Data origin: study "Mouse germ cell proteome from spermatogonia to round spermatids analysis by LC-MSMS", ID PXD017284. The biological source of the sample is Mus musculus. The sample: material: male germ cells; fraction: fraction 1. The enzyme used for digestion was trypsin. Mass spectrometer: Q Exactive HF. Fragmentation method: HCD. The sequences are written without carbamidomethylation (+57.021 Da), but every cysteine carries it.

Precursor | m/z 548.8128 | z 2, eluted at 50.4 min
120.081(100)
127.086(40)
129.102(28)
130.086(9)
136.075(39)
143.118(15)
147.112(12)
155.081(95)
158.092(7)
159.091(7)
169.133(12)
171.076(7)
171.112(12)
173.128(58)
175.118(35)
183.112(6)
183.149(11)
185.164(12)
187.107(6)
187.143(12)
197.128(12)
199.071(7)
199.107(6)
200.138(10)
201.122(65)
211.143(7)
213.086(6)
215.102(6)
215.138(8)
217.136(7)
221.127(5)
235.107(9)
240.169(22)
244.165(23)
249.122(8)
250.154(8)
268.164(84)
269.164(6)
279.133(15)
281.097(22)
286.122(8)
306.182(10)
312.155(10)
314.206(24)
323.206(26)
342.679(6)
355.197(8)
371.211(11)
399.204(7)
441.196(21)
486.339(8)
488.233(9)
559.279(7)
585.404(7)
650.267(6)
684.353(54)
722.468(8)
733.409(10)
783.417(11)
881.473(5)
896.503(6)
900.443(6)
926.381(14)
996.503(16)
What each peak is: y1 +K 147.112 | y2 +P 244.165 | y4 +DE 488.233 | y6 +PV 684.353 | y6^2 342.679 | y7 +V 783.417 | y8 +L 896.503 | b2 +SL 201.122 | b3 +L 314.206 | y1-H2O 129.102 | y1-NH3 130.086 | y3-H2O 355.197 | b2-H2O 183.112 | a2 173.128 | int PVD 312.155 | int PVDE 441.196
Top candidate: SLLVPVDEPK (confidence 0.99)
Elemental formula: C50H85N11O16; Mass error: -5.9 ppm; Share of listed intensity explained: 30%; Protein match: E3 ubiquitin-protein ligase MYCBP2 (Mycbp2, F6SMY7); Position in protein: 2509-2518; Observed mass: 1095.611 Da